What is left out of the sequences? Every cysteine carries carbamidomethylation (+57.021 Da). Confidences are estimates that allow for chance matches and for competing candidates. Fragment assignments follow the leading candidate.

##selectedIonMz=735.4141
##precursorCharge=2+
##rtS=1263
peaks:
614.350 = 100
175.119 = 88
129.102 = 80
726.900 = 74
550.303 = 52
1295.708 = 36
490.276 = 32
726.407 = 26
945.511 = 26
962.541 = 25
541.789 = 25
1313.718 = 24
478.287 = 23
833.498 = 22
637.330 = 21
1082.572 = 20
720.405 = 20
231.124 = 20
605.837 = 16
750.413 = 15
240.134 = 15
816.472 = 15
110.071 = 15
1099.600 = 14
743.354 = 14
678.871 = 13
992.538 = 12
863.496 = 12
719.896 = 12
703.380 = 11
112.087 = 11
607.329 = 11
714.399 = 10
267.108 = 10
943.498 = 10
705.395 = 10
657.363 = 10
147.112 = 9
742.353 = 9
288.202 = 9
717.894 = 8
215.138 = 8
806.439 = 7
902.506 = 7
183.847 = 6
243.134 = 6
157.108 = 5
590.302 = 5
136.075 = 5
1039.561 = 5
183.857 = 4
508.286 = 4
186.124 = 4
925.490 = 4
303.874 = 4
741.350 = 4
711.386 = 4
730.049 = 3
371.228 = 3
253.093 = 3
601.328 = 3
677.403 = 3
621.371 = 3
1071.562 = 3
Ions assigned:
mz,ion
175.119,y(1)
478.287,y(3)
607.329,y(4)
833.498,y(6)
962.541,y(7)
1099.600,y(8)
550.303,y(8)(2+)
614.350,y(9)(2+)
678.871,y(10)(2+)
243.134,b(2)
371.228,b(3)
508.286,b(4)
637.330,b(5)
750.413,b(6)
863.496,b(7)
992.538,b(8)
1295.708,b(10)
157.108,y(1)-H2O
590.302,y(4)-NH3
703.380,y(5)-NH3
816.472,y(6)-NH3
945.511,y(7)-NH3
1082.572,y(8)-NH3
541.789,y(8)-NH3(2+)
605.837,y(9)-NH3(2+)
490.276,b(4)-H2O
215.138,a(2)
726.407,p-H2O(2+)
726.900,p-NH3(2+)
267.108,internal HE
110.071,immonium H
112.087,immonium R-NH3
Peptide call: LEKHELIEFRR - confident
Mods: none
Precursor error: -1.0 ppm
Bond coverage: 9 of 10
Source protein: Clathrin heavy chain 1 (CLTC, Q00610)
Location: 1499-1509
Species: Homo sapiens
Precursor neutral mass: 1468.814 Da

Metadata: Species: Homo sapiens. Conditions of this sample: material: right atrium biopsy; clinical group: mitral valve regurgitation; fraction: 12. Digestion enzyme: trypsin. The spectra come from Q Exactive, and fragmentation was by HCD.